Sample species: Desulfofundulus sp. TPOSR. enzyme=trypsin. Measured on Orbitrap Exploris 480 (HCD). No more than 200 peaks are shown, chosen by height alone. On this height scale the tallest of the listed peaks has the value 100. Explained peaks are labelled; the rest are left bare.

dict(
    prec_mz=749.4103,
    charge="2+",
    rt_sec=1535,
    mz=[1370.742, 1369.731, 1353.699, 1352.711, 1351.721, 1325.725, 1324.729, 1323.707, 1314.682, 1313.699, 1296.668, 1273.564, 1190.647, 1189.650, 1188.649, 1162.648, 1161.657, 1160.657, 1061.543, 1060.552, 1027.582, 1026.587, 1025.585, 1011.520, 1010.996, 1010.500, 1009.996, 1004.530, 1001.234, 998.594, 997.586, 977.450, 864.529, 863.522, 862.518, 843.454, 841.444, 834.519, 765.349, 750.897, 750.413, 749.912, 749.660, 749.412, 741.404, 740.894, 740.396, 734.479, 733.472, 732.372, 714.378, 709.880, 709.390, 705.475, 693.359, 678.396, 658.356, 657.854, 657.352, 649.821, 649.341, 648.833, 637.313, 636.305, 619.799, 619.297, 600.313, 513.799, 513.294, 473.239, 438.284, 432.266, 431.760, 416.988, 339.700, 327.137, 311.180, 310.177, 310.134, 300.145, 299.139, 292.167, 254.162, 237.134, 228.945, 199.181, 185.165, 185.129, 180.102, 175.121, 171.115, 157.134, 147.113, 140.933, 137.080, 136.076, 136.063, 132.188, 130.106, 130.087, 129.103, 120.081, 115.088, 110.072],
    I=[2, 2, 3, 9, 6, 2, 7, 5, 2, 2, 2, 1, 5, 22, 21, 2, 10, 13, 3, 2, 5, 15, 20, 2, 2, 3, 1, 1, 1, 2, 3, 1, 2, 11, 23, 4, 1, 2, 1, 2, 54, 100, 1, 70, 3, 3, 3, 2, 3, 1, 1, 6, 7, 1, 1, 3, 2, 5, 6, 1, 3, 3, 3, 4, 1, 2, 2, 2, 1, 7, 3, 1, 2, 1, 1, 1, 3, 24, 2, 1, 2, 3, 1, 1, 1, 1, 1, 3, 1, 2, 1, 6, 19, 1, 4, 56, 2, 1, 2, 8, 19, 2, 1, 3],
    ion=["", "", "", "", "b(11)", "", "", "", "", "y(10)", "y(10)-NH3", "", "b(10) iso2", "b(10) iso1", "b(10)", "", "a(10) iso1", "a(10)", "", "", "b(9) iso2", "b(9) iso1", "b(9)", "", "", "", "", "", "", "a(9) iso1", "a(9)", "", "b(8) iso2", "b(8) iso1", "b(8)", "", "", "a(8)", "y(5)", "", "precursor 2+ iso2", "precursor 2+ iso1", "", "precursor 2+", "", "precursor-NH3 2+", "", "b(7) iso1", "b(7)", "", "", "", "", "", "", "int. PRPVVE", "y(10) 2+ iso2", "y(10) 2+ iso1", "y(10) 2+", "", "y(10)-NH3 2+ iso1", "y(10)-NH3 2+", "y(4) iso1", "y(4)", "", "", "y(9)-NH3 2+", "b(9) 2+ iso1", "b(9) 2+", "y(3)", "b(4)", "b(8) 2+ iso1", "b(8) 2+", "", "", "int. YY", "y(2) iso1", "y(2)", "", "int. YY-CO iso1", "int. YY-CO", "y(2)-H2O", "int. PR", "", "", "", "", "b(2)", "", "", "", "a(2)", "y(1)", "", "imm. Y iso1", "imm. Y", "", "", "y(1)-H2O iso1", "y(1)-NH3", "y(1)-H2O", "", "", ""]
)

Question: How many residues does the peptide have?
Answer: 12 residues long.

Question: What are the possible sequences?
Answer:
#1 ALPRPVVEYYYK | 0.99

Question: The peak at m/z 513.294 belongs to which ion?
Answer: Assignment for m/z 513.294: b(9) 2+, i.e. the first 9 residues (ALPRPVVEY), charge 2+.